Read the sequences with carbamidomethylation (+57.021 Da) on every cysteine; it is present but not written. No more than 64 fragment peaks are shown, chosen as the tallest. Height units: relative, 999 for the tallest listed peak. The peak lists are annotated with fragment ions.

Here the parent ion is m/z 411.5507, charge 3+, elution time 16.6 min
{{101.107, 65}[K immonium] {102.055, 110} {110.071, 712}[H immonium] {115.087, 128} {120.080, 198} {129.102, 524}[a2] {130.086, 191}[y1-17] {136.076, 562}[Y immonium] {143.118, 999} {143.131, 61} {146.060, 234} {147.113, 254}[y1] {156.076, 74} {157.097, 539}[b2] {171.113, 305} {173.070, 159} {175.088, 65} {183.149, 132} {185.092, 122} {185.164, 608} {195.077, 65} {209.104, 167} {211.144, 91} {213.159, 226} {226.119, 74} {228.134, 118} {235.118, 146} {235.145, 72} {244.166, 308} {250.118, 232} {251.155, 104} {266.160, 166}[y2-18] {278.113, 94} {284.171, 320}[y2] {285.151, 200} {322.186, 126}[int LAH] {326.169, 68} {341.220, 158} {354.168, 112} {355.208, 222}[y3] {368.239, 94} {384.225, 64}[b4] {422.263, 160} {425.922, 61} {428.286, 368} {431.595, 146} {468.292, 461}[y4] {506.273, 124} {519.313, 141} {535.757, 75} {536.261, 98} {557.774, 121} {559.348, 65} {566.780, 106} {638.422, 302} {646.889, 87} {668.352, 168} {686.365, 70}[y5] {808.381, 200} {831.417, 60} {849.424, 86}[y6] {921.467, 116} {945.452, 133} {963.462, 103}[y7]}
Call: VGINYW(diox)LAHK [90%]
Mass error: -3.8 ppm
Matched intensity: 36%
Measured neutral mass: 1231.630 Da
Residues whose order the peaks leave open: V1-G2

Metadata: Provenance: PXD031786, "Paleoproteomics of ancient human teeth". Sampled organism(s): Homo sapiens. Experimental condition: material: ancient tooth. The proteins underwent trypsin digestion. For these measurements the instrument was Orbitrap Exploris 480.